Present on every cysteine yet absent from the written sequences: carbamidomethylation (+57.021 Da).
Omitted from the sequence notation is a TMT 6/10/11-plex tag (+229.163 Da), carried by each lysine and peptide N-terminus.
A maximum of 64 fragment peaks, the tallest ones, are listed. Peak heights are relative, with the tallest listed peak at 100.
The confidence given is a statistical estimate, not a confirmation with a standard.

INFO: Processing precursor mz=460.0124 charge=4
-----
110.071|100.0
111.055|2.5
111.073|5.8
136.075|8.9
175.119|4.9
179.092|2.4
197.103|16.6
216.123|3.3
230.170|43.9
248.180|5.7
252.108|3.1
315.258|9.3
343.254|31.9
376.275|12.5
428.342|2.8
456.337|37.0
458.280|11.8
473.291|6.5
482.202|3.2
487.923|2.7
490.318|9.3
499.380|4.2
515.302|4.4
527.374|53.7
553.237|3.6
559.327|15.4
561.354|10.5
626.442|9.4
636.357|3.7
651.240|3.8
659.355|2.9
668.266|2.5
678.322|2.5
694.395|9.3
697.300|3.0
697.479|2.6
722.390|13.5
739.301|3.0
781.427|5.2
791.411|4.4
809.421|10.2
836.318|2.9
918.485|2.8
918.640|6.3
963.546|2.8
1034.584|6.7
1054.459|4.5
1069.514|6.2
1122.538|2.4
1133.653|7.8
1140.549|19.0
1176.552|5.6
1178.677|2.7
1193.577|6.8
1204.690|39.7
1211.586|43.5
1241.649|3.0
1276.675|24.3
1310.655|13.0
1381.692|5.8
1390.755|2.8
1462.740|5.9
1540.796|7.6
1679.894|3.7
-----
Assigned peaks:
ion	m/z
y_1	376.275
y_2	490.318
y_3	561.354
y_8	1069.514
y_9	1140.549
y_10	1211.586
y_11	1310.655
y_12	1381.692
b_1	343.254
b_2	456.337
b_3	527.374
b_4	626.442
b_5	697.479
b_11	1276.675
y_2-NH3	473.291
y_4-NH3	697.300
y_9-H2O	1122.538
y_10-H2O	1193.577
a_1	315.258
a_2	428.342
a_3	499.380
tag ion	230.170
Assignment: IIAVAAGQAVDANK with a calcium ion in place of two protons (+37.947 Da); the site is not settled (high)
From protein: VWFA domain-containing protein (NEMVEDRAFT_v1g207953, A7S7E3)

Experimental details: The sample was sourced from Nematostella vectensis. Conditions of this sample: material: decellularized mesoglea (extracellular matrix). Digestion protease: trypsin. The mass spectrometer used for acquisition was Q Exactive.